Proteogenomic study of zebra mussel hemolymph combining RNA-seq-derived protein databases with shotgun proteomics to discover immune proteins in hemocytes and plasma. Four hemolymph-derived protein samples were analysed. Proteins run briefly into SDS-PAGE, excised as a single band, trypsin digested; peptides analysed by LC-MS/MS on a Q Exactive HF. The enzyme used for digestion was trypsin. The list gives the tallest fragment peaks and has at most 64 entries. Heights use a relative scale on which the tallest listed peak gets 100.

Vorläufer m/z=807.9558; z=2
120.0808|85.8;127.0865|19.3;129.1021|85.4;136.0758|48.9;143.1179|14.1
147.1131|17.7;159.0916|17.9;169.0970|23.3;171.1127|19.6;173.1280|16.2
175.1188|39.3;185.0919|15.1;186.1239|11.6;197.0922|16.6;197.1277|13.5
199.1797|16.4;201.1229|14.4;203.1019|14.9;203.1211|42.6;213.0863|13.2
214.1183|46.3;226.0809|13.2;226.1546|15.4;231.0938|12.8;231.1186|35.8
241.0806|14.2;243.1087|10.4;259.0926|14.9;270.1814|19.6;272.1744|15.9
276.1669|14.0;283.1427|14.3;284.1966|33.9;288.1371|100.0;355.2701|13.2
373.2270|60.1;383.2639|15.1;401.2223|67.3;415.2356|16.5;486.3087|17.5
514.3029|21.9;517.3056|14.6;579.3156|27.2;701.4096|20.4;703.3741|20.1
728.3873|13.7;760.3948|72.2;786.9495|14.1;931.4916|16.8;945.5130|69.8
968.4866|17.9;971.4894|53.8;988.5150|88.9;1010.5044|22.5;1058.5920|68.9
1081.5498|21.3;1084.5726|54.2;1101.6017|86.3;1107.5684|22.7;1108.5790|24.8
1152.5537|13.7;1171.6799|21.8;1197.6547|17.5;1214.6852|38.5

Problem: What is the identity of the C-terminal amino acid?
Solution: R, that is, arginine.

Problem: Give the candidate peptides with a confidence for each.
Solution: MVGLIIGK(carb)GGEQITR
Posterior probability: 90%

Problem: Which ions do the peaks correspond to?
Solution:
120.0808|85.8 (unassigned);127.0865|19.3 (unassigned);129.1021|85.4 (unassigned);136.0758|48.9 (unassigned);143.1179|14.1 (int(GL-CO))
147.1131|17.7 (unassigned);159.0916|17.9 (unassigned);169.0970|23.3 (unassigned);171.1127|19.6 (int(GL));173.1280|16.2 (unassigned)
175.1188|39.3 (y1);185.0919|15.1 (unassigned);186.1239|11.6 (unassigned);197.0922|16.6 (unassigned);197.1277|13.5 (unassigned)
199.1797|16.4 (unassigned);201.1229|14.4 (unassigned);203.1019|14.9 (unassigned);203.1211|42.6 (a2);213.0863|13.2 (unassigned)
214.1183|46.3 (unassigned);226.0809|13.2 (unassigned);226.1546|15.4 (unassigned);231.0938|12.8 (unassigned);231.1186|35.8 (b2)
241.0806|14.2 (unassigned);243.1087|10.4 (unassigned);259.0926|14.9 (unassigned);270.1814|19.6 (int(VGL));272.1744|15.9 (unassigned)
276.1669|14.0 (y2);283.1427|14.3 (unassigned);284.1966|33.9 (int(GLI));288.1371|100.0 (b3);355.2701|13.2 (unassigned)
373.2270|60.1 (a4);383.2639|15.1 (int(VGLI));401.2223|67.3 (b4);415.2356|16.5 (unassigned);486.3087|17.5 (a5)
514.3029|21.9 (b5);517.3056|14.6 (y4);579.3156|27.2 (unassigned);701.4096|20.4 (unassigned);703.3741|20.1 (y6)
728.3873|13.7 (unassigned);760.3948|72.2 (y7);786.9495|14.1 (unassigned);931.4916|16.8 (y8);945.5130|69.8 (unassigned)
968.4866|17.9 (unassigned);971.4894|53.8 (y9-NH3);988.5150|88.9 (y9);1010.5044|22.5 (unassigned);1058.5920|68.9 (unassigned)
1081.5498|21.3 (unassigned);1084.5726|54.2 (y10-NH3);1101.6017|86.3 (y10);1107.5684|22.7 (unassigned);1108.5790|24.8 (unassigned)
1152.5537|13.7 (unassigned);1171.6799|21.8 (unassigned);1197.6547|17.5 (y11-NH3);1214.6852|38.5 (y11)

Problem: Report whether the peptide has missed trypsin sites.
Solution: None were missed.